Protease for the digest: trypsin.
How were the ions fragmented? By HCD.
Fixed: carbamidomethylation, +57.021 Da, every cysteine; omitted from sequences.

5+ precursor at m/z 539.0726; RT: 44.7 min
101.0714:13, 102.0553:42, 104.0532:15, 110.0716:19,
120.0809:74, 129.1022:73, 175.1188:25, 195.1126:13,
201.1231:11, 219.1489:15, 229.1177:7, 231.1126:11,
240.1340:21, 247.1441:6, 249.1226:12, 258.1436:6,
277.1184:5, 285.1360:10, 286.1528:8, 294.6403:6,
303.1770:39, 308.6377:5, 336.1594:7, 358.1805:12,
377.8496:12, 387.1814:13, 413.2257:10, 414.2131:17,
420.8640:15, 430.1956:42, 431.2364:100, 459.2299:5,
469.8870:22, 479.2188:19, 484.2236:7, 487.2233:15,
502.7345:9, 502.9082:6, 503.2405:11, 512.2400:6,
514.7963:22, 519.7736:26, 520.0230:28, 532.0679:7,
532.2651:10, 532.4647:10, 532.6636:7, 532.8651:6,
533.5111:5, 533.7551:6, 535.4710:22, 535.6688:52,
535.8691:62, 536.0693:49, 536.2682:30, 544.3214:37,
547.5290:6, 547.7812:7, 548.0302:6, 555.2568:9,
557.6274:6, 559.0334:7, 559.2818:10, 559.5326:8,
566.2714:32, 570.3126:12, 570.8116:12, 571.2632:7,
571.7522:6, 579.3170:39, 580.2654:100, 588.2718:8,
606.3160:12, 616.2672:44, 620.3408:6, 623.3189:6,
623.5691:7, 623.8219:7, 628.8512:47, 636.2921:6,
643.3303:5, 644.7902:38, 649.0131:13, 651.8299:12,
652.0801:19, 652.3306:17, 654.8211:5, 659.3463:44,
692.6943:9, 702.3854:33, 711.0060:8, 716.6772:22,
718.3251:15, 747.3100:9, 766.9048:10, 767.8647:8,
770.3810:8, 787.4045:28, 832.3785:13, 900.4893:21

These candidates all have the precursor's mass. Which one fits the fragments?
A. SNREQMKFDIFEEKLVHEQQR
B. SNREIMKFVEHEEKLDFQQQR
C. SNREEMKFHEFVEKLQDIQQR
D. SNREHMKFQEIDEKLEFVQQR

Which one? C, SNREEMKFHEFVEKLQDIQQR. The number of matched b and y ions is 6 for A, 5 for B, 31 for C and 5 for D.

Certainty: 0.99
Fragment annotation: y1 (175.1188), y2 (303.1770), y3 (431.2364), y4 (544.3214), y5 (659.3463), y6 (787.4045), y7 (900.4893), y8^2 (514.7963), y9^2 (579.3170), y10^2 (628.8512), y11^2 (702.3854), y12^2 (766.9048), y14^3 (606.3160), y15^3 (649.0131), y16^3 (692.6943), b3 (358.1805), b4 (487.2233), b5 (616.2672), b5^2 (308.6377), b6 (747.3100), b9^2 (580.2654), b9^3 (387.1814), b10^2 (644.7902), b10^3 (430.1956), b11^2 (718.3251), b11^3 (479.2188), b12^2 (767.8647), b12^3 (512.2400), b13^2 (832.3785), b13^3 (555.2568), b17^3 (716.6772), y2-NH3 (286.1528), y3-H2O (413.2257), y3-NH3 (414.2131), y6-NH3 (770.3810), y9-H2O^2 (570.3126), y10-NH3^2 (620.3408), b8-H2O^2 (502.7345), b9-H2O^2 (571.2632), b9-NH3^2 (571.7522), a4 (459.2299), a5 (588.2718), parent-H2O^5 (535.4710), parent-NH3^5 (535.6688), internal VE-CO (201.1231), internal FV-CO (219.1489), internal VE (229.1177), internal EK-H2O (240.1340), internal FV (247.1441), internal EF-CO (249.1226), internal EK (258.1436), internal EF (277.1184), internal FH (285.1360), immonium Q (101.0714), immonium E (102.0553), immonium M (104.0532), immonium H (110.0716), immonium F (120.0809), parent-NH3^5 M+1 (535.8691), parent-NH3^5 M+2 (536.0693), parent-NH3^5 M+3 (536.2682), y9-H2O^2 M+1 (570.8116)